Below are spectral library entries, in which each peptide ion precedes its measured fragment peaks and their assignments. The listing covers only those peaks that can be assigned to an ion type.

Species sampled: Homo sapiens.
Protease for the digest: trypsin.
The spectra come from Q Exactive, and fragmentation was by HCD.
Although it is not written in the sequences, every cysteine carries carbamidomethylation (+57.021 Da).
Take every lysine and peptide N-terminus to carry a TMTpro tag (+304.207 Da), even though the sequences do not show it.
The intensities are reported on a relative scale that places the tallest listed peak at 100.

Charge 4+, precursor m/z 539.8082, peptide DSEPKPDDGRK
102.055 20 imm E
305.213 100 whole tag
328.113 10 int PDD
332.723 63 y3++
390.237 14 y4++
420.240 69 b1+
451.318 54 y1+
507.272 15 b2+
636.313 65 b3+
664.442 15 y3+
689.377 19 b7++
746.888 21 b8++
991.547 10 y6+
Confidence: 99%

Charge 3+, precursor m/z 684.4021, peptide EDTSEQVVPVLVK
101.071 19 imm Q
102.055 35 imm E
169.133 58 int VP-CO
185.164 6 int VL-CO
189.086 2 int TS
197.128 65 int VP
199.071 20 int DT-H2O
200.139 4 int QV-CO
213.159 3 int VL
217.081 10 int DT
228.134 5 int QV
240.097 16 int EQ-H2O
258.108 14 int EQ
305.214 10 whole tag
310.212 30 int PVL
327.129 3 int SEQ-H2O
327.201 2 int QVV
345.139 7 int SEQ
409.279 7 int VPVL
434.255 5 b1+
451.319 79 y1+
549.283 10 b2+
550.387 61 y2+
650.330 27 b3+
663.471 47 y3+
719.352 14 b4-H2O+
737.361 26 b4+
762.538 6 y4+
859.591 100 y5+
866.404 21 b5+
958.654 4 y6+
994.463 47 b6+
1065.532 2 a7+
1093.529 20 b7+
1192.598 24 b8+
Confidence: 99%

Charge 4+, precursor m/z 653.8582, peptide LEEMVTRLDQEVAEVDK
102.055 43 imm E
104.053 8 imm M
300.155 6 int EVA
305.214 7 whole tag
418.298 6 b1+
429.198 9 int EVAE
451.319 56 y1+
547.342 2 b2+
566.346 100 y2+
665.415 24 y3+
676.382 10 b3+
794.458 8 y4+
807.423 4 b4+
824.932 4 b11++
865.493 6 y5+
Confidence: 99%

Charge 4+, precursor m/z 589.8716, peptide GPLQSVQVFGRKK
101.071 76 imm Q
120.081 29 imm F
305.214 55 whole tag
339.202 22 int PLQ
362.235 100 b1+
451.319 45 y1+
544.378 26 a3+
572.372 68 b3+
671.940 18 y6++
700.429 39 b4+
787.465 29 b5+
Confidence: 99%

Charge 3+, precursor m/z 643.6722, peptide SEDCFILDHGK
102.055 7 imm E
110.071 76 imm H
120.081 100 imm F
225.098 7 int DH-CO
229.118 2 int LD
253.092 10 int DH
305.214 7 whole tag
366.175 3 int LDH
451.319 15 y1+
508.340 52 y2+
521.289 5 b2+
636.314 9 b3+
645.399 20 y3+
760.426 15 y4+
796.344 15 b4+
873.508 7 y5+
874.514 7 y5+ 13C
915.417 4 a5+
943.414 14 b5+
944.415 16 b5+ 13C
1056.496 8 b6+
Confidence: 99%